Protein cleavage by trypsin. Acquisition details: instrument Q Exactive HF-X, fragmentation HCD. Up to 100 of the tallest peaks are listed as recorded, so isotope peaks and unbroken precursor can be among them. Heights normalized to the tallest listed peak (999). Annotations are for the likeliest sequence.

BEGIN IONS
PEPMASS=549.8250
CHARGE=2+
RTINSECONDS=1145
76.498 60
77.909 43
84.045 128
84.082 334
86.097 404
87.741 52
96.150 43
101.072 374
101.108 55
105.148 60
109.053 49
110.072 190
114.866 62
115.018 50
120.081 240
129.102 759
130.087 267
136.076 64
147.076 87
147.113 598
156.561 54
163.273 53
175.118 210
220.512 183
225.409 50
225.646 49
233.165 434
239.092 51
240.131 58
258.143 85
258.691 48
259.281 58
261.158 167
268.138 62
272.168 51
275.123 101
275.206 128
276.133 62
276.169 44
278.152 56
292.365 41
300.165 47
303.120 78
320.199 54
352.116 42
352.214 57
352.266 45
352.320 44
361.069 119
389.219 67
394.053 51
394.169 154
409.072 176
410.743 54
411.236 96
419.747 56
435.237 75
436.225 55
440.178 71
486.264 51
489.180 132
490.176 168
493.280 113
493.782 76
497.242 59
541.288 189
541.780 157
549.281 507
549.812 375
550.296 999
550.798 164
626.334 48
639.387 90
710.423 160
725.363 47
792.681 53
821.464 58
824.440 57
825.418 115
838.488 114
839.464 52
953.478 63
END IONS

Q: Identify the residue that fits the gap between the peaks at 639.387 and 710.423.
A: Taking the difference yields 71.036, in agreement with alanine (A), residue mass 71.037.

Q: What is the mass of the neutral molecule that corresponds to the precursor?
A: The calculation (m/z − 1.00728) × 2 returns 1097.635 Da.

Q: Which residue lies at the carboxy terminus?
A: Lysine [K].

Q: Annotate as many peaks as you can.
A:
- y1+, 147.113
- y2+, 275.206
- y5+, 639.387
- y5++, 320.199
- y6+, 710.423
- y7+, 838.488
- y7++, 419.747
- y8++, 493.280
- b2+, 261.158
- b3+, 389.219
- b6+, 725.363
- b7+, 824.440
- y1-H2O+, 129.102
- y1-NH3+, 130.087
- y7-NH3+, 821.464
- y7-NH3++, 411.236
- a2+, 233.165
- AHQV internal, 436.225
- Q-NH3 immonium, 84.045
- K-NH3 immonium, 84.082
- L/I immonium, 86.097
- Q immonium, 101.072
- K immonium, 101.108
- H immonium, 110.072
- F immonium, 120.081
- y8++ M+1, 493.782

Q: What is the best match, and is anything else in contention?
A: LFQAHQVKK 99%

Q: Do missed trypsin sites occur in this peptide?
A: 1 altogether: after K8.

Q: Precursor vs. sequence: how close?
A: By calculation the m/z is 549.8246, which means an error of +0.8 ppm.

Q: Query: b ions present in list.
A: b2, b3, b6 and b7.

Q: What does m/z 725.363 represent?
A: m/z 725.363 is b6+: the first 6 residues (LFQAHQ), charge 1+.